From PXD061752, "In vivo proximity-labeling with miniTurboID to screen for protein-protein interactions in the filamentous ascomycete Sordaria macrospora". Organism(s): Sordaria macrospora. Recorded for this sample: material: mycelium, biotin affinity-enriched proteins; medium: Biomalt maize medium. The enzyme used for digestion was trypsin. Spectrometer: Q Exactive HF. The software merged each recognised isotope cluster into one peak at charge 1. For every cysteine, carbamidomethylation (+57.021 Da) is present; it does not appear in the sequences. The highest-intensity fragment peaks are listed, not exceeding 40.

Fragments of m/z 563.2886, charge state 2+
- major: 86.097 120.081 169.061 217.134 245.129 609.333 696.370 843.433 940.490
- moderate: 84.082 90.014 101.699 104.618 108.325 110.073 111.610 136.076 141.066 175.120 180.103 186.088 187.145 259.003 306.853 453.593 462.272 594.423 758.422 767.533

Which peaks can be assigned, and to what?
y1 +R 175.12 | y4 +SVT 462.27 | y5 +F 609.33 | y6 +S 696.37 | y7 +F 843.43 | y8 +P 940.49 | b2 +AN 186.09 | b2-NH3 169.06 | int. PF-CO 217.13 | int. PF 245.13 | imm F 120.08

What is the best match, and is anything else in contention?
ANPFSFSVTR (99%)

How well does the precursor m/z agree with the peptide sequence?
Error +1.1 ppm vs. calculated m/z 563.2880.

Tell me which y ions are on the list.
y1, y4, y5, y6, y7 and y8.

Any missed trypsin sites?
It has none.